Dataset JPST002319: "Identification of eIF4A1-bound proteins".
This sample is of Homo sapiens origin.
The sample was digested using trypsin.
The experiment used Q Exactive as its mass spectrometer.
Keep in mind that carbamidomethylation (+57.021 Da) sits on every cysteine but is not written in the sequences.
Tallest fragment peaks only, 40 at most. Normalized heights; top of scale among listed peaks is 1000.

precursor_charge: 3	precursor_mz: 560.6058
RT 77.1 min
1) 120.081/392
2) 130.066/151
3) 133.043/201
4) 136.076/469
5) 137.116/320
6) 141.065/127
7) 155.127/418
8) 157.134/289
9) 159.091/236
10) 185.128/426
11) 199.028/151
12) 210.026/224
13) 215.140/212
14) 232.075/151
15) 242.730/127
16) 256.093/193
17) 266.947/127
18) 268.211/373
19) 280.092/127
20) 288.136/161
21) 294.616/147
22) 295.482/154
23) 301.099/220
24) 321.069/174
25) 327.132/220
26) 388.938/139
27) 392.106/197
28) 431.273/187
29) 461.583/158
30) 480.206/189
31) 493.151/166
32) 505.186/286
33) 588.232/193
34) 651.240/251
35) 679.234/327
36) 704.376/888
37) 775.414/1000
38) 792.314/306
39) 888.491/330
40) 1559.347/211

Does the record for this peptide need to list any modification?
Yes. Modification(s): a heavy SILAC label on K14.

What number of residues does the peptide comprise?
Its length is 14 residues.

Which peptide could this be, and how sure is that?
WTCCALLAGSEYLK[Label:13C(6)15N(2)] [99%]

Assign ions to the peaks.
Imm-C(cam) = 133.04, Imm-Y = 136.08, y1-H2O = 137.12, y1 = 155.13, int AL-CO = 157.13, Imm-W = 159.09, int AL = 185.13, int CA = 232.08, y2 = 268.21, b2 = 288.14, int CC = 321.07, int CCA = 392.11, y3 = 431.27, int TCCA = 493.15, int CCAL = 505.19, a5 = 651.24, b5 = 679.23, y6 = 704.38, y7 = 775.41, b6 = 792.31, y8 = 888.49

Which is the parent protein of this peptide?
Eukaryotic translation initiation factor 3 subunit D (EIF3D, O15371), residues 435 to 448.

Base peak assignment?
m/z 775.414 is assigned as y7, that is, the last 7 residues (AGSEYLK), charge 1+.

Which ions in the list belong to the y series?
y1, y2, y3, y6, y7 and y8.

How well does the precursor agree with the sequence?
Calc. m/z 560.6052, error +1.0 ppm.